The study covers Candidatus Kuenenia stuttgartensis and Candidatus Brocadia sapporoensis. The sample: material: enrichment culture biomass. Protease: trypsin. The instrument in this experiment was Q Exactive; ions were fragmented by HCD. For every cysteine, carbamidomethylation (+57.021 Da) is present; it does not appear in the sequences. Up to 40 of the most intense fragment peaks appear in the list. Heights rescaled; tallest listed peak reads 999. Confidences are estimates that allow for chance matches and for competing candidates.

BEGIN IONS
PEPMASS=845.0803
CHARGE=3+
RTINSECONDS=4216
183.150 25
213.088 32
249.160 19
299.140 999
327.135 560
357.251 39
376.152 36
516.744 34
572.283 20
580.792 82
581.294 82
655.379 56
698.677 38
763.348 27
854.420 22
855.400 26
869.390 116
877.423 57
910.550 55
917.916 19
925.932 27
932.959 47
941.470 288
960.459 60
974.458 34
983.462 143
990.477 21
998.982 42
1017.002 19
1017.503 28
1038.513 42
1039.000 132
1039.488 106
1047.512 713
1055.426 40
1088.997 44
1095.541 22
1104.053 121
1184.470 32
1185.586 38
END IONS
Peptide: YYIPDYMYNRDEVRPSNPIK
Estimated probability: 90%
Elemental formula: C115H169N29O34S; Monoisotopic mass: 2532.2107 Da; Precursor mass error: +3.3 ppm; Backbone bonds with an ion: 8 of 19
Fragment ions: 357.251 y(3); 655.379 y(6); 910.550 y(8); 941.470 y(15)²⁺; 998.982 y(16)²⁺; 1047.512 y(17)²⁺; 698.677 y(17)³⁺; 1104.053 y(18)²⁺; 1185.586 y(19)²⁺; 327.135 b(2); 1088.997 b(17)²⁺; 932.959 y(15)-NH3²⁺; 990.477 y(16)-NH3²⁺; 1038.513 y(17)-H2O²⁺; 1039.000 y(17)-NH3²⁺; 1095.541 y(18)-NH3²⁺; 299.140 a(2); 213.088 internal PD; 376.152 internal PDY